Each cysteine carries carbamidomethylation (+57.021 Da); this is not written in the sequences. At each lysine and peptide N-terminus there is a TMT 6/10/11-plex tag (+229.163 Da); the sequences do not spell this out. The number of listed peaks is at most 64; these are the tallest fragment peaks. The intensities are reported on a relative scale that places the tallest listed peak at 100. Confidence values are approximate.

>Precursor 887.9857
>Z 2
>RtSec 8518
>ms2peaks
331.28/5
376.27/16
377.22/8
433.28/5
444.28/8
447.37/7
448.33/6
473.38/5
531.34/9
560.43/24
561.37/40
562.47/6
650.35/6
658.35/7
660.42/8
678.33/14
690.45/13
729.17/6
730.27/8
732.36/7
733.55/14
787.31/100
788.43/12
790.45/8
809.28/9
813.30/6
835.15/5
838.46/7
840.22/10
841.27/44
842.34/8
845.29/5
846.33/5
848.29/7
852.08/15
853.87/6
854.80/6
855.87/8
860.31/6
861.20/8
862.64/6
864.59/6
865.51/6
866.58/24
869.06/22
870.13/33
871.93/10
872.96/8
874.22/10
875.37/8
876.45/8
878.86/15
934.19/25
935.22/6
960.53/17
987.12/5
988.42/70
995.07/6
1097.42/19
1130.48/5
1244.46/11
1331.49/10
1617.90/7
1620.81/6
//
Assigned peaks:
m/z 376.27: y1
m/z 433.28: y2
m/z 690.45: y4
m/z 787.31: y5
m/z 934.19: y6
m/z 1097.42: y7
m/z 1244.46: y8
m/z 1331.49: y9
m/z 331.28: b1
m/z 444.28: b2
m/z 531.34: b3
m/z 678.33: b4
m/z 841.27: b5
m/z 988.42: b6
m/z 660.42: b4-18
m/z 650.35: a4
m/z 813.30: a5
m/z 878.86: parent-18(2+)
m/z 788.43: y5+i
m/z 842.34: b5+i
m/z 935.22: y6+i
Peptide call: TLSFYFPPCGK (prob. 99%)
Formula: C79[13C]8H129N15[15N]2O20S | Mass error: +2.2 ppm | Intensity explained: 49% | Cleavages seen: 9 of 10 | From protein: ATP-binding cassette sub-family F member 2 (ABCF2, Q9UG63) | Neutral mass: 1773.957 Da

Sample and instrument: Material from Homo sapiens was analysed. The study tests whether modulating Wnt signalling (WNT3A, WNT4, WNT5A, WNT5B, WNT5A plus WNT5B, or the tankyrase inhibitor G007-LK) helps hiPSC-derived stage 7 insulin-producing cells mature toward adult human islets. Cells from three hiPSC lines at stages S6, S7 day 7, S7 day 14 and Wnt-modulated S7 cells, together with pooled adult human islets, were compared by TMT 11-plex global proteomics. Each LC-MS run is one basic-pH fraction of a multiplexed pool, so each run holds all conditions. Conditions of this sample: run type: fraction series; material: hiPSC-derived pancreatic endocrine cells and adult pancreatic islets (mixed in TMT pool); extract: basic pH reversed-phase peptide fraction. The protease here was trypsin. How were the spectra acquired? On Orbitrap Fusion, using CID. Expect fragment mass errors of up to 0.5 m/z.